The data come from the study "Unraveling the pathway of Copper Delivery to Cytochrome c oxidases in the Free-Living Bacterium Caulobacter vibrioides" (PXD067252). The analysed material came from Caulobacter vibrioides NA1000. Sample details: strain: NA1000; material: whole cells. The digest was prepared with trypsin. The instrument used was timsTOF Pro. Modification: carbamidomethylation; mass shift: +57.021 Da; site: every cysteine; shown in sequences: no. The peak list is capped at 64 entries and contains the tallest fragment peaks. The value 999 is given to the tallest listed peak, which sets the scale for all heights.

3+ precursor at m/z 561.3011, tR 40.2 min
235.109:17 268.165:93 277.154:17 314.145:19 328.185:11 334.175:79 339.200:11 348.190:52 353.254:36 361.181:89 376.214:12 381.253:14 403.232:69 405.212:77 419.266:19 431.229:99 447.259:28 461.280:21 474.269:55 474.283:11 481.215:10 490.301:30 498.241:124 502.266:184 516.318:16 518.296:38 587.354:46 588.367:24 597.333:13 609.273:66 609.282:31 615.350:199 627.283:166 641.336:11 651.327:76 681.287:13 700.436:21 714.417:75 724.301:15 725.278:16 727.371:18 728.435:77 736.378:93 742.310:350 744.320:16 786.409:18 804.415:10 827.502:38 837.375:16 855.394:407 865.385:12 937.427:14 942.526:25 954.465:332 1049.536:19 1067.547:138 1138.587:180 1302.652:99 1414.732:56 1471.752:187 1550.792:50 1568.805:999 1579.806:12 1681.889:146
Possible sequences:
1. LPGLYAIVLDEHGER (near certain, 99%)
Calculated monoisotopic mass: 1680.8835 Da; Error: -1.2 ppm; Bonds covered: 12 of 14; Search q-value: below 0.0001; Source protein: 2-dehydro-3-deoxygluconokinase (CCNA_01110, A0A0H3C5K3); Protein positions: 85-99; Organism: Caulobacter vibrioides; Neutral mass: 1680.881 Da; Residues whose order the peaks leave open: G13-R15
Ion assignments:
235.11 YA internal
268.17 b3
277.15 LY internal
314.15 y5++
328.19 VLD internal
334.18 GLY internal
348.19 LYA internal
353.25 a4
361.18 y3
381.25 b4
405.21 GLYA internal
431.23 PGLY internal
447.26 YAIV internal
481.22 y4-NH3
498.24 y4
502.27 PGLYA internal
587.35 a6
597.33 b6-H2O
609.27 y5-H2O
615.35 b6
627.28 y5
651.33 y11++
700.44 a7
724.30 y6-H2O
725.28 y6-NH3
727.37 y13-H2O++
728.44 b7
736.38 y13++
742.31 y6
827.50 b8
855.39 y7
954.47 y8
1049.54 y9-H2O
1067.55 y9
1138.59 y10
1414.73 y12
1471.75 y13
1550.79 y14-H2O
1568.81 y14
1681.89 precursor